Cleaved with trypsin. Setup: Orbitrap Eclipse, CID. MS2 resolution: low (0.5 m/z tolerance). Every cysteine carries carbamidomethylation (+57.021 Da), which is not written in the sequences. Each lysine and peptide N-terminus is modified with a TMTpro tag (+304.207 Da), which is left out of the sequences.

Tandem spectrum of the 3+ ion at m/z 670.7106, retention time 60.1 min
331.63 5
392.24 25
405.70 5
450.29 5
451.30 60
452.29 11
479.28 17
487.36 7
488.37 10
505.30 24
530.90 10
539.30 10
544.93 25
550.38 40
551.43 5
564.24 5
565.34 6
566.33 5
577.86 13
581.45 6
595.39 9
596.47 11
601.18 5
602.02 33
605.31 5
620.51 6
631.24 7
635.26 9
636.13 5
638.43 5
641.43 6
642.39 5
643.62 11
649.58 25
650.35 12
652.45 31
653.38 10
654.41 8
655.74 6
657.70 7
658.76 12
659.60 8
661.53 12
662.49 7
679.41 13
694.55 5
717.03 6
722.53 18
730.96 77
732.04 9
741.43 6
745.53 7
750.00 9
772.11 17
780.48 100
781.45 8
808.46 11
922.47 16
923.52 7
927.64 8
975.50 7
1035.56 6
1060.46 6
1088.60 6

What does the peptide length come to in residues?
Length: 12 residues.

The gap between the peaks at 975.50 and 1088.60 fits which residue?
The difference is 113.10, which corresponds to leucine or isoleucine (L/I), residue mass 113.08.

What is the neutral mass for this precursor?
Mass (neutral) 2009.110 Da, computed as (m/z − 1.00728) × 3.

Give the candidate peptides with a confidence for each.
HGEISFLNEEVK (very strong, 99%)

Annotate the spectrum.
451.30 y1
550.38 y2
679.41 y3
808.46 y4
922.47 y5
1035.56 y6
635.26 y8^2+
741.43 b4
975.50 b6
488.37 b6^2+
1088.60 b7
544.93 b7^2+
602.02 b8^2+
730.96 b10^2+
780.48 b11^2+
479.28 b6-H2O^2+
452.29 y1 isotope
551.43 y2 isotope
923.52 y5 isotope

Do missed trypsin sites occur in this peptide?
It has none.

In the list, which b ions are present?
b4, b6, b7, b8, b10 and b11.